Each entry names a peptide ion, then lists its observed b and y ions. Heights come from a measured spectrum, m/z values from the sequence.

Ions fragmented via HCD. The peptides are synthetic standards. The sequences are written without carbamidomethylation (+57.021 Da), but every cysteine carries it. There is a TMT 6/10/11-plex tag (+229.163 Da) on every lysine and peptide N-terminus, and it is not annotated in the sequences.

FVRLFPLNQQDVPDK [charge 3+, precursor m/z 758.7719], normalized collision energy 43
(294.681,8.0) (y(3)++)
(316.708,19.0) (b(3)++)
(373.250,3.0) (b(4)++)
(376.276,100.0) (y(1))
(377.239,14.0) (b(1))
(446.784,9.0) (b(5)++)
(476.307,10.0) (b(2))
(491.303,21.0) (y(2))
(495.310,14.0) (b(6)++)
(551.852,6.0) (b(7)++)
(588.355,75.0) (y(3))
(608.874,12.0) (b(8)++)
(632.408,7.0) (b(3))
(672.903,7.0) (b(9)++)
(687.424,13.0) (y(4))
(736.932,3.0) (b(10)++)
(745.492,2.0) (b(4))
(794.446,16.0) (b(11)++)
(802.451,5.0) (y(5))
(892.561,5.0) (b(5))
(930.509,1.0) (y(6))
(989.613,1.0) (b(6))
(1102.698,2.0) (b(7))
(1216.740,4.0) (b(8))
(1344.799,1.0) (b(9))
(1587.885,2.0) (b(11))

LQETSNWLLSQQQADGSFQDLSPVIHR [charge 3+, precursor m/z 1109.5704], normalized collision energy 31
(175.119,14.0) (y(1))
(312.178,28.0) (y(2))
(343.254,5.0) (b(1))
(425.262,15.0) (y(3))
(471.313,7.0) (b(2))
(600.355,7.0) (b(3))
(621.383,54.0) (y(5))
(678.357,12.0) (y(12)++)
(701.403,15.0) (b(4))
(708.415,49.0) (y(6))
(771.389,7.0) (y(14)++)
(788.435,15.0) (b(5))
(821.499,43.0) (y(7))
(835.418,5.0) (y(15)++)
(902.478,81.0) (b(6))
(936.526,31.0) (y(8))
(1006.993,16.0) (y(18)++)
(1063.535,11.0) (y(19)++)
(1064.585,31.0) (y(9))
(1088.557,100.0) (b(7))
(1120.077,6.0) (y(20)++)
(1201.641,97.0) (b(8))
(1211.653,28.0) (y(10))
(1298.685,16.0) (y(11))
(1314.725,95.0) (b(9))
(1355.707,52.0) (y(12))
(1401.758,28.0) (b(10))
(1470.734,43.0) (y(13))
(1529.816,12.0) (b(11))
(1541.771,46.0) (y(14))
(1657.875,10.0) (b(12))
(1669.829,17.0) (y(15))
(1797.888,8.0) (y(16))

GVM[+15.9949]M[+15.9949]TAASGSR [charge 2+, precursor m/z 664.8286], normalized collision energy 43
(175.119,64.0) (y(1))
(262.151,7.0) (y(2))
(287.192,59.0) (b(1))
(319.172,21.0) (y(3))
(386.260,63.0) (b(2))
(406.204,13.0) (y(4))
(477.242,9.0) (y(5))
(533.295,12.0) (b(3))
(548.279,100.0) (y(6))
(649.326,31.0) (y(7))

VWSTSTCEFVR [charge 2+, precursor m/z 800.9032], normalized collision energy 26
(175.119,37.0) (y(1))
(274.187,2.0) (y(2))
(329.239,100.0) (b(1))
(421.256,23.0) (y(3))
(515.318,26.0) (b(2))
(550.298,2.0) (y(4))
(602.350,13.0) (b(3))
(703.398,11.0) (b(4))
(710.329,4.0) (y(5))
(790.430,9.0) (b(5))
(811.377,5.0) (y(6))
(891.477,9.0) (b(6))
(898.409,10.0) (y(7))
(999.456,13.0) (y(8))
(1051.508,6.0) (b(7))
(1086.488,33.0) (y(9))
(1180.551,29.0) (b(8))
(1272.568,81.0) (y(10))
(1327.619,13.0) (b(9))
(1426.687,15.0) (b(10))

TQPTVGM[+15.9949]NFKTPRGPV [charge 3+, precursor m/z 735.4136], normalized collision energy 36
(215.139,25.0) (y(2))
(272.160,16.7) (y(3))
(331.218,66.7) (b(1))
(459.276,100.0) (b(2))
(492.314,8.3) (y(7)++)
(525.314,50.0) (y(5))
(565.848,8.3) (y(8)++)
(622.869,16.7) (y(9)++)
(626.362,16.7) (y(6))
(657.377,25.0) (b(4))
(756.445,16.7) (b(5))
(813.467,16.7) (b(6))
(873.482,8.3) (y(14)++)

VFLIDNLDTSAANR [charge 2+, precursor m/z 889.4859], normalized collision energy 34
(175.119,24.0) (y(1))
(289.162,4.0) (y(2))
(329.239,71.0) (b(1))
(360.199,3.0) (y(3))
(431.236,5.0) (y(4))
(476.307,59.0) (b(2))
(518.268,6.0) (y(5))
(589.391,58.0) (b(3))
(619.316,100.0) (y(6))
(702.475,30.0) (b(4))
(734.343,11.0) (y(7))
(817.502,52.0) (b(5))
(847.427,6.0) (y(8))
(931.545,19.0) (b(6))
(961.470,67.0) (y(9))
(1044.629,8.0) (b(7))
(1076.497,36.0) (y(10))
(1159.656,34.0) (b(8))
(1189.581,32.0) (y(11))
(1260.704,3.0) (b(9))
(1302.665,22.0) (y(12))
(1347.736,3.0) (b(10))
(1418.773,2.0) (b(11))
(1449.733,49.0) (y(13))
(1489.810,4.0) (b(12))
(1603.853,5.0) (b(13))